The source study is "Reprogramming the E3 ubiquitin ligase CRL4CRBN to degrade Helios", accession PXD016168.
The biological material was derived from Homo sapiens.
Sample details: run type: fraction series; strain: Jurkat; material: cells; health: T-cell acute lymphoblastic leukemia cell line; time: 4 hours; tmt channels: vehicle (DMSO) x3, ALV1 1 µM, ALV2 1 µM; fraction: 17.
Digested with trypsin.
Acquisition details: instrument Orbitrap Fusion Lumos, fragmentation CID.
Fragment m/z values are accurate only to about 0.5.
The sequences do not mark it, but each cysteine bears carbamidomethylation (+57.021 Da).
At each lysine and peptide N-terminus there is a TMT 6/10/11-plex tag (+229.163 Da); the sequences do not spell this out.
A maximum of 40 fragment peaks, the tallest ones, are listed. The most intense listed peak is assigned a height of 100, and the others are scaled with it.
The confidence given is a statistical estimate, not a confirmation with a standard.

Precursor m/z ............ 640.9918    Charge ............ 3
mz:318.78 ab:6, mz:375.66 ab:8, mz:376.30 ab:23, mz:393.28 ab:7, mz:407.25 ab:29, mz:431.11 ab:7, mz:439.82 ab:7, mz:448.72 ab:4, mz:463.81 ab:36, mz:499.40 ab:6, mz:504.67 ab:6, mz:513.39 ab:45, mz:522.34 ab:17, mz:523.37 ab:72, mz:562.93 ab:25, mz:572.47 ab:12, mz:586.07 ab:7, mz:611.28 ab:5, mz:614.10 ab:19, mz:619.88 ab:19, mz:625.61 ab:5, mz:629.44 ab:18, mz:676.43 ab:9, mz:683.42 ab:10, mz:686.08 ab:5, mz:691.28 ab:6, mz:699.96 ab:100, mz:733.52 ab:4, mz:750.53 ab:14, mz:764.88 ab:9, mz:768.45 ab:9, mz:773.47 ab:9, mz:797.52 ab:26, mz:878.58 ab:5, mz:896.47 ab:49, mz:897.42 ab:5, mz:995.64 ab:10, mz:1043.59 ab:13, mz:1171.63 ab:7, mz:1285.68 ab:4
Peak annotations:
- y1, 376.30
- y2, 523.37
- y3 2+, 318.78
- y4, 750.53
- y5, 878.58
- y6 2+, 513.39
- b4, 768.45
- b5, 896.47
- b5 2+, 448.72
- b6, 1043.59
- b6 2+, 522.34
- b7, 1171.63
- b8, 1285.68
- b9 2+, 699.96
- b10 2+, 773.47
- y4-NH3, 733.52
- b5 isotope, 897.42
Sequence: DMYEQFQNIM[+15.9949]K
Est. probability: 99%
PTMs: oxidation on M10
Elemental formula: C79[13C]8H135N17[15N]2O25S2
Calculated monoisotopic mass: 1919.9527 Da
Error: +0.5 ppm
Backbone bonds with an ion: 7 of 10
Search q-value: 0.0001
Protein match: Signal recognition particle subunit SRP54 (SRP54, P61011)
Protein positions: 331-341
Residues the ladder does not order: D1-E4